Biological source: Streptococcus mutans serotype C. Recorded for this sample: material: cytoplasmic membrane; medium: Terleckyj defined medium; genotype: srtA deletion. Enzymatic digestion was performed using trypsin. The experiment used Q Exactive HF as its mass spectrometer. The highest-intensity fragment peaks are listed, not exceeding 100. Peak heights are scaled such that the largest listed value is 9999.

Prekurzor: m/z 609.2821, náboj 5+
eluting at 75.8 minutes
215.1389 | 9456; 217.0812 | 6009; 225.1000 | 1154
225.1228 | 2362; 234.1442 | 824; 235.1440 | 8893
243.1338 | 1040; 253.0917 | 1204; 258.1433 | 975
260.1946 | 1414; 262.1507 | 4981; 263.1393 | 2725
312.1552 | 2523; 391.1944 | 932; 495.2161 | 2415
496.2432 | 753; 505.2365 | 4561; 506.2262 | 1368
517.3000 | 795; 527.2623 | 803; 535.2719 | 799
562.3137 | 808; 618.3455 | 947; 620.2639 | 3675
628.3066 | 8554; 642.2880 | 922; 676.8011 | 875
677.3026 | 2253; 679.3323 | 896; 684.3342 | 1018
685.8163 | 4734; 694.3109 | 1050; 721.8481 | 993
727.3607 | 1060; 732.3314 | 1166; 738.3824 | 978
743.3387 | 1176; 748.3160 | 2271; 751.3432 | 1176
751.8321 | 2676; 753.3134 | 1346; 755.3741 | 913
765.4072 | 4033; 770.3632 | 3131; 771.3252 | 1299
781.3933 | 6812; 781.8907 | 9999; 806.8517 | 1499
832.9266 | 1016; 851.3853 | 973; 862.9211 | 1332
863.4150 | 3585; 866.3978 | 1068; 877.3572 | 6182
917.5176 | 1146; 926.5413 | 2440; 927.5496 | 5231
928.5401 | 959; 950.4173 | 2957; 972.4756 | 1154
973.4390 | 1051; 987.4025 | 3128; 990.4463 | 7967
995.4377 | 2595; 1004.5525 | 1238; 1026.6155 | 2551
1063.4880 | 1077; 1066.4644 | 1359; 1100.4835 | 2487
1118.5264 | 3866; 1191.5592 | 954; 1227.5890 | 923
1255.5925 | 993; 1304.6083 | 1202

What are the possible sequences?
ELSEEFIHDELAQMN[+0.9840]HKIEQDNESR (85%); or ELSEEFIHDELAQMNHKIEQDNESR as its M+1 isotope (10%)
Deamidation and a 13C precursor both add about 1 Da.

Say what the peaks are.
262.15 y2, 391.19 y3, 505.24 y4, 620.26 y5, 748.32 y6, 877.36 y7, 990.45 y8, 1118.53 y9, 1255.59 y10, 628.31 y10++, 685.82 y11++, 751.34 y12++, 732.33 y18+++, 243.13 b2, 1100.48 b9, 642.29 b16+++, 973.44 y8-NH3, 676.80 y11-H2O++, 677.30 y11-NH3++, 806.85 y13-NH3++, 225.12 b2-H2O, 312.16 b3-H2O, 215.14 a2, 217.08 SE internal, 225.10 HD-CO internal, 253.09 HD internal, 495.22 IHDE internal, 527.26 EFIH internal

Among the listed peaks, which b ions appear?
b2, b9 and b16.